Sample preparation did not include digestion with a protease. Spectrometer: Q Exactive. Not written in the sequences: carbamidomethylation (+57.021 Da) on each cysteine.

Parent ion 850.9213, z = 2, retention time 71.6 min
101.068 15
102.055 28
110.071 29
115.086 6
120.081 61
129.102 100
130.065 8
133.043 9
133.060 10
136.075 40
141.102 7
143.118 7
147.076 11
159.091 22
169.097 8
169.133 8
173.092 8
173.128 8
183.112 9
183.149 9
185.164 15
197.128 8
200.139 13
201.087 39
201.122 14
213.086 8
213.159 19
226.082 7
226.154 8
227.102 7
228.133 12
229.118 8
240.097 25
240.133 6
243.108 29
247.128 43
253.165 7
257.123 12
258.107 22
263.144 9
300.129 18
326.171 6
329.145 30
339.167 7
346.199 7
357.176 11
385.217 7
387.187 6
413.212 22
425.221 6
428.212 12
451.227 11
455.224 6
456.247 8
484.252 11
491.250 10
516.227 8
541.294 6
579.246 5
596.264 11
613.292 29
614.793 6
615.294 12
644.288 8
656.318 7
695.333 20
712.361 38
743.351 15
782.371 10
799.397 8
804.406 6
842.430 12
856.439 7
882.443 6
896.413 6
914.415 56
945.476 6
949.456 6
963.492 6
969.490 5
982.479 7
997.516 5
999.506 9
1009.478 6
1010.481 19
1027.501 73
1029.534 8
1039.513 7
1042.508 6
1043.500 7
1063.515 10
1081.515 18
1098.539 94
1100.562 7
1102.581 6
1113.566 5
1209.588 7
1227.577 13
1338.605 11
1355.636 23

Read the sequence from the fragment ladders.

The precursor, m/z 850.9213 with charge state 2+, has neutral mass 1699.828 Da.

In the b series, reading runs from the N-terminus and begins at a proton (1.007):
b2 243.108: +242.101 = a gap that may be N + Q (this step gives no order)
b3 300.129: +57.021 = G
b4 413.212: +113.083 = L/I
b5 484.252: +71.040 = A
b6 613.292: +129.040 = E
b7 712.361: +99.069 = V
b8 799.397: +87.036 = S
b9 914.415: +115.018 = D
b10 1027.501: +113.086 = L/I
b11 1098.539: +71.038 = A
b12 1227.577: +129.038 = E
b13 1355.636: +128.059 = Q
Mass difference, last b ion to MH+ minus H2O: 327.19 = a gap, not read here

Putting the steps together: <242.101>GLAEVSDLAEQ<327.19>. This is not a full sequence. Any L could be I.

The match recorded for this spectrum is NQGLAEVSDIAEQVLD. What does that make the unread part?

242.101 Da is NQ, whose residues add up to 242.102.
327.19 Da is VLD, whose residues add up to 327.179.
Its calculated mass is 1699.826 Da, and the precursor gives 1699.828.

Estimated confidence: high, 99%
Assignments:
- b11, 1098.539
- b10, 1027.501
- b9, 914.415
- y2, 247.128
- b7, 712.361
- int AEQ, 329.145
- b6, 613.292
- b2, 243.108
- imm. E, 102.055
- b13, 1355.636
- b4, 413.212
- b7-NH3, 695.333
- b10-NH3, 1010.481
- b11-NH3, 1081.515
- b3, 300.129
- b12, 1227.577
- int AEQV, 428.212
- b13-NH3, 1338.605
- int EQV, 357.176
- b6-NH3, 596.264
- b5, 484.252
- b8-NH3, 782.371
- a10, 999.506
- y4-H2O, 456.247
- y2-H2O, 229.118
- b8, 799.397
- int EQV-H2O, 339.167
- b2-NH3, 226.082
- y6-H2O, 656.318
- a4, 385.217
- y3, 346.199
- int AEVS, 387.187
- b9-H2O, 896.413